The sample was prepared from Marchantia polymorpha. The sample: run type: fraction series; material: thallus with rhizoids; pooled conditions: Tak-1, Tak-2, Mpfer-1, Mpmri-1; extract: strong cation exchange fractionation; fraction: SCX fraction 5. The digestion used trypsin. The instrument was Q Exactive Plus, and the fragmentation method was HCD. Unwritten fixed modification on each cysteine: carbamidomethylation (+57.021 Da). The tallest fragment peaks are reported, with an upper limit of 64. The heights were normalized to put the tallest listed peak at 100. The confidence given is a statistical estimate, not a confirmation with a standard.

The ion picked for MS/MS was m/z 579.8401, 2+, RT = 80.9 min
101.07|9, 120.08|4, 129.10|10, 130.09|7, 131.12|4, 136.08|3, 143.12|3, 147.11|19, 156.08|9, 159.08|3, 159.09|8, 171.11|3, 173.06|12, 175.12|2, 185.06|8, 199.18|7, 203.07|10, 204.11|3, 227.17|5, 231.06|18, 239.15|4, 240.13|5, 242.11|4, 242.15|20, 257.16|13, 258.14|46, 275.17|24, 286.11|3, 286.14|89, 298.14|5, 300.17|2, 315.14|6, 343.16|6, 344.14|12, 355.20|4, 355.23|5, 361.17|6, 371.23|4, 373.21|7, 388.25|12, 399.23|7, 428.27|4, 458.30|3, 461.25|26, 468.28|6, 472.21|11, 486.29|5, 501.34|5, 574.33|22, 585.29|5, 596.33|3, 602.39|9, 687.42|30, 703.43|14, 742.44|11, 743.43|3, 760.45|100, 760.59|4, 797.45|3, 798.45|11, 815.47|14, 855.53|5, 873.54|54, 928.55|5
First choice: DGLLGTTLLQK, probability 99%
Mass error: +0.1 ppm | Matched intensity: 65% | Backbone bonds with an ion: 9 of 10 | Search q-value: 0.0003 | From protein: non-specific serine/threonine protein kinase (AXG93_3873s1330, A0A176VKU9) | Residues: 481-491 | Taxon: Marchantia polymorpha | Measured neutral mass: 1157.666 Da
Labelled peaks:
m/z 101.07: Q immonium
m/z 129.10: y1-H2O+
m/z 130.09: y1-NH3+
m/z 143.12: int GL-CO
m/z 147.11: y1+
m/z 159.08: int GT
m/z 171.11: int GL
m/z 173.06: b2+
m/z 199.18: int LL-CO
m/z 227.17: int LL
m/z 242.15: int LQ
m/z 257.16: y2-H2O+
m/z 258.14: a3+
m/z 275.17: y2+
m/z 286.14: b3+
m/z 355.23: int LLQ
m/z 371.23: y3-NH3+
m/z 373.21: int LGTT
m/z 388.25: y3+
m/z 399.23: b4+
m/z 428.27: y8-H2O++
m/z 501.34: y4+
m/z 602.39: y5+
m/z 703.43: y6+
m/z 742.44: y7-H2O+
m/z 743.43: y7-NH3+
m/z 760.45: y7+
m/z 855.53: y8-H2O+
m/z 873.54: y8+
Likely co-fragmented peptide: DDLQILWQK, 2+, precursor 579.81. Ions: b2+ 231.06, b3+ 344.14, y3+ 461.25, b4+ 472.21, y4+ 574.33, b5+ 585.29, y5+ 687.42, y6+ 815.47